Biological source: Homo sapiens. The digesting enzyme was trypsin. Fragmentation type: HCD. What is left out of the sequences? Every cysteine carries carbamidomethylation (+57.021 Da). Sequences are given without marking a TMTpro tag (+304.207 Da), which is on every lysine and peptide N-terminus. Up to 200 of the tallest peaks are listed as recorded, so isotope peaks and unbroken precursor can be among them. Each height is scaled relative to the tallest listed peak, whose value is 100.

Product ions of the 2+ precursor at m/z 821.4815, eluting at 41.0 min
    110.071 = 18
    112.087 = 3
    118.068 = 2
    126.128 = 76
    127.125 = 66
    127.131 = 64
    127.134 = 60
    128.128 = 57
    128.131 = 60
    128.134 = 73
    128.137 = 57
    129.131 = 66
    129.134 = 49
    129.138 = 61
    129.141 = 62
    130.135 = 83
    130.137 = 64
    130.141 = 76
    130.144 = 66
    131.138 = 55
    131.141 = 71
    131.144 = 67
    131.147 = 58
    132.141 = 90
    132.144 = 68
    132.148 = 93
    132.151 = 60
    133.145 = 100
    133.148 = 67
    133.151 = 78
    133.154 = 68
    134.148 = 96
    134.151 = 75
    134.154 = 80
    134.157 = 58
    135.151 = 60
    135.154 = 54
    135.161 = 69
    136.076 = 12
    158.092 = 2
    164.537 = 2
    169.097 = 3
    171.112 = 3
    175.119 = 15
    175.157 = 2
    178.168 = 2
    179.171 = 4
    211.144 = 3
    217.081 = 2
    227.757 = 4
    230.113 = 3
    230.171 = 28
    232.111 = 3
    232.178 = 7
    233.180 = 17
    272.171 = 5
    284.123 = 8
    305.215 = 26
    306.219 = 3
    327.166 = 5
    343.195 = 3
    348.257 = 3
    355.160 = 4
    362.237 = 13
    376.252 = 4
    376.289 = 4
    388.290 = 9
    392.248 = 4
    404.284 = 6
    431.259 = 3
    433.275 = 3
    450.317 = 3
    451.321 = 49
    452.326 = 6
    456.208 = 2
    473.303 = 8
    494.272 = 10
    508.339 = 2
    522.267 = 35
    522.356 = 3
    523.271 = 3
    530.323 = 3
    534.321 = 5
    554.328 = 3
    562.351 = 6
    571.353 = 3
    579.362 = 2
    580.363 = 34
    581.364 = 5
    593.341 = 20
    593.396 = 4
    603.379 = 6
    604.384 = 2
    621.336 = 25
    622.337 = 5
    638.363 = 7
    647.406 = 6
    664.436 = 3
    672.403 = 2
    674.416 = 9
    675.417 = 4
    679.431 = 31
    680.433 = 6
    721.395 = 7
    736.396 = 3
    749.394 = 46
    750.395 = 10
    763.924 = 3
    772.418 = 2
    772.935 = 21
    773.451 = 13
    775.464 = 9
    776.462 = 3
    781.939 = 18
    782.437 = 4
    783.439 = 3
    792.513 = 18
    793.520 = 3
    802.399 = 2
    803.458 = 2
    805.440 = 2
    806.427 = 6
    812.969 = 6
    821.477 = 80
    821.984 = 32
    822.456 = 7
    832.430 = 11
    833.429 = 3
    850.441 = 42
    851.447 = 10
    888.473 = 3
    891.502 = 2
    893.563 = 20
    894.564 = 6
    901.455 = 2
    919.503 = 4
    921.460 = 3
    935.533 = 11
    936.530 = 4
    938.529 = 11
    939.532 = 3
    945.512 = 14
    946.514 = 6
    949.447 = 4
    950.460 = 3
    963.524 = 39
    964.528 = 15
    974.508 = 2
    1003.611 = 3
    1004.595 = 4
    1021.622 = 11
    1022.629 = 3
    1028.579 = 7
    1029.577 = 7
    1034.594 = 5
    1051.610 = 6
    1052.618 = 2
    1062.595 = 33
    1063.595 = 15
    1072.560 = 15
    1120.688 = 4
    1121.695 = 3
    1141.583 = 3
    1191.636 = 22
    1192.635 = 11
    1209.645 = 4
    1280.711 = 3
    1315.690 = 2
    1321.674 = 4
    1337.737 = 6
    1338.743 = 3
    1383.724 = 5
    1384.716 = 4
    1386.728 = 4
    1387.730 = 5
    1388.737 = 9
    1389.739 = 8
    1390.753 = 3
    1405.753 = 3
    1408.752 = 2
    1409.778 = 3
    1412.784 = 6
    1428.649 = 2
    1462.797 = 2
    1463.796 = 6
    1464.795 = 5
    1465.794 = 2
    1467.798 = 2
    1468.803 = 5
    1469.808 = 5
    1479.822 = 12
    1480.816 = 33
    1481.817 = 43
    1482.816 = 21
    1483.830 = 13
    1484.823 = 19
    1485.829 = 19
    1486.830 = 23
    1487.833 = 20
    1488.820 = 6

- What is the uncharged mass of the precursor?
  Subtract 1.00728 from the m/z and multiply the result by 2: 1640.948 Da.

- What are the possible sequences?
  - GCVQTLVEK (0.99)

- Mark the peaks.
  reporter ion at 126.128, reporter ion at 127.125, reporter ion at 127.131, reporter ion at 127.134, reporter ion at 128.128, reporter ion at 128.131, reporter ion at 128.134, reporter ion at 128.137, reporter ion at 129.131, reporter ion at 129.134, reporter ion at 129.138, reporter ion at 129.141, reporter ion at 130.135, reporter ion at 130.137, reporter ion at 130.141, reporter ion at 130.144, reporter ion at 131.138, reporter ion at 131.141, reporter ion at 131.144, reporter ion at 131.147, reporter ion at 132.141, reporter ion at 132.144, reporter ion at 132.148, reporter ion at 132.151, reporter ion at 133.145, reporter ion at 133.148, reporter ion at 133.151, reporter ion at 133.154, reporter ion at 134.148, reporter ion at 134.151, reporter ion at 134.154, reporter ion at 134.157, reporter ion at 135.151, reporter ion at 135.154, reporter ion at 135.161, internal QT at 230.113, whole tag at 305.215, whole tag isotope at 306.219, internal QTL at 343.195, b1 at 362.237, y1 at 451.321, y1 isotope at 452.326, a2 at 494.272, b2 at 522.267, b2 isotope at 523.271, y2-H2O at 562.351, y2 at 580.363, y2 isotope at 581.364, a3 at 593.341, b3 at 621.336, b3 isotope at 622.337, y3 at 679.431, y3 isotope at 680.433, a4 at 721.395, b4 at 749.394, b4 isotope at 750.395, y4 at 792.513, y4 isotope at 793.520, precursor-NH3++ at 812.969, precursor++ at 821.477, precursor++ isotope at 821.984, b5-H2O at 832.430, b5-H2O isotope at 833.429, b5 at 850.441, b5 isotope at 851.447, y5 at 893.563, y5 isotope at 894.564, a6 at 935.533, a6 isotope at 936.530, b6-H2O at 945.512, b6-H2O isotope at 946.514, b6 at 963.524, b6 isotope at 964.528, y6-H2O at 1003.611, y6-NH3 at 1004.595, y6 at 1021.622, y6 isotope at 1022.629, a7 at 1034.594, b7 at 1062.595, b7 isotope at 1063.595, y7 at 1120.688, y7 isotope at 1121.695, b8 at 1191.636, b8 isotope at 1192.635, y8 at 1280.711

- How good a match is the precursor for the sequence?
  The calculated m/z equals 821.4781; accordingly, the error equals +4.1 ppm.